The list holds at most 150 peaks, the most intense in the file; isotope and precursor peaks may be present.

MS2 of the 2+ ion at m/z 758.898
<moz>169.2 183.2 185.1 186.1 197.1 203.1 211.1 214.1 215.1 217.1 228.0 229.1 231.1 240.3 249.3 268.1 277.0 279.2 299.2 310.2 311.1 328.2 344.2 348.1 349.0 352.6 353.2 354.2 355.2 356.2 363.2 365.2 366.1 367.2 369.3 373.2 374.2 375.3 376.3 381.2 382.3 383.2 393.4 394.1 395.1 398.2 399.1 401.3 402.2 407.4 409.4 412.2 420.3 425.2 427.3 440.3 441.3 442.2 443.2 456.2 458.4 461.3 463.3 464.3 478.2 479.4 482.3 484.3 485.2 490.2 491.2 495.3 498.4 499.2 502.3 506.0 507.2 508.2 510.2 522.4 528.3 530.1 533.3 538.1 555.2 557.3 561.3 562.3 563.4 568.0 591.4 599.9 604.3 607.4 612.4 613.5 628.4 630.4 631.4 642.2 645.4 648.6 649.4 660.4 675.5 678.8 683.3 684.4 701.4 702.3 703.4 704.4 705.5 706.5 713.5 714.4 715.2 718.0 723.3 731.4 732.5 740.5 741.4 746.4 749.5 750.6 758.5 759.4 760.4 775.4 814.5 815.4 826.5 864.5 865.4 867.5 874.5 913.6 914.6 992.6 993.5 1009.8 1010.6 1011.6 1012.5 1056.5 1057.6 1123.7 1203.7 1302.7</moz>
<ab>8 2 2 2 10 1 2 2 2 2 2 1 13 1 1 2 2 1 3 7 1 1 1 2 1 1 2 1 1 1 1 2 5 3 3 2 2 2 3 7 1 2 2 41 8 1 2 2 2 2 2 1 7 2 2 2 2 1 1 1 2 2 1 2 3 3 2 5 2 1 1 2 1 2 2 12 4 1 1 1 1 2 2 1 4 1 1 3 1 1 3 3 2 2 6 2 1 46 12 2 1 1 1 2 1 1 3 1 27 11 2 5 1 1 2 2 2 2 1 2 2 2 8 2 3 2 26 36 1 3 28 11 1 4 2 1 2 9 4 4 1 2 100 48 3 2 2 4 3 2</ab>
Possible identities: {"DDYLPVIAPIGTDK": "99%"}
Modified residues: none
Elemental formula: C69H109N15O23
Monoisotopic mass: 1515.7821 Da
Intensity explained: 55%
Bond coverage: 8 of 13
Precursor neutral mass: 1515.781 Da
Order taken from the database: P9-I10, G11-K14
Identified fragments: b2+ (231.1) | a3+ (366.1) | b3+ (394.1) | b3+ isotope (395.1) | y4+ (420.3) | y10++ (506.0) | y11++ (562.3) | y6-H2O+ (612.4) | y6-H2O+ isotope (613.5) | y6+ (630.4) | y6+ isotope (631.4) | y7-H2O+ (683.3) | y7+ (701.4) | y7+ isotope (702.3) | y8+ (814.5) | y8+ isotope (815.4) | y9+ (913.6) | y9+ isotope (914.6) | y10-H2O+ (992.6) | y10+ (1010.6) | y10+ isotope (1011.6) | y11+ (1123.7)

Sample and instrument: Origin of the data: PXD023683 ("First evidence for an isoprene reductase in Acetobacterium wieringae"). Recorded for this sample: organism: enrichment culture (Acetobacterium wieringae and Comamonas sp.); material: cells; medium: H2/bicarbonate minimal medium; treatment: no isoprene; time: 10 days. Protease: trypsin. Spectra were recorded on Orbitrap Fusion Lumos using HCD fragmentation. Fragment m/z values are accurate only to about 0.5.